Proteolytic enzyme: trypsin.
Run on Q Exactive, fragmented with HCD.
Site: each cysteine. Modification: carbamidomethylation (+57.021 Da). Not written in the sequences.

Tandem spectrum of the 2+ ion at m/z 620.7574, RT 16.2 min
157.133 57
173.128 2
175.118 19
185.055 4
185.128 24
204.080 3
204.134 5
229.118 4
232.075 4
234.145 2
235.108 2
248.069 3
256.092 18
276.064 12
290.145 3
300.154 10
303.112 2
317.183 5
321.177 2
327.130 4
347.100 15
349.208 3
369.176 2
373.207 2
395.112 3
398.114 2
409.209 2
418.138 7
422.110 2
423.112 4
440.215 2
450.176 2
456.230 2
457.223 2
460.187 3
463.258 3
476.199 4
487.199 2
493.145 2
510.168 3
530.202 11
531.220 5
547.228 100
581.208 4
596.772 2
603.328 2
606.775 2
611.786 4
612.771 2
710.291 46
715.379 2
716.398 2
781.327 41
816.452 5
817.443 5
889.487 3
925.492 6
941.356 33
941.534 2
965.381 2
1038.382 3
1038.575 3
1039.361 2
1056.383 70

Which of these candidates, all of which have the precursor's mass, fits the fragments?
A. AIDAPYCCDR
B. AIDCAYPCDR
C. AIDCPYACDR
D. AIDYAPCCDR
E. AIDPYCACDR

Option B, AIDCAYPCDR.

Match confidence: very high
Peak identities:
175.12 y1
290.15 y2
450.18 y3
547.23 y4
710.29 y5
781.33 y6
941.36 y7
1056.38 y8
185.13 b2
300.15 b3
460.19 b4
531.22 b5
530.20 y4-17
1038.38 y8-18
1039.36 y8-17
157.13 a2
204.08 CA-28 internal
229.12 ID internal
232.08 CA internal
235.11 AY internal
248.07 DC-28 internal
276.06 DC internal
347.10 DCA internal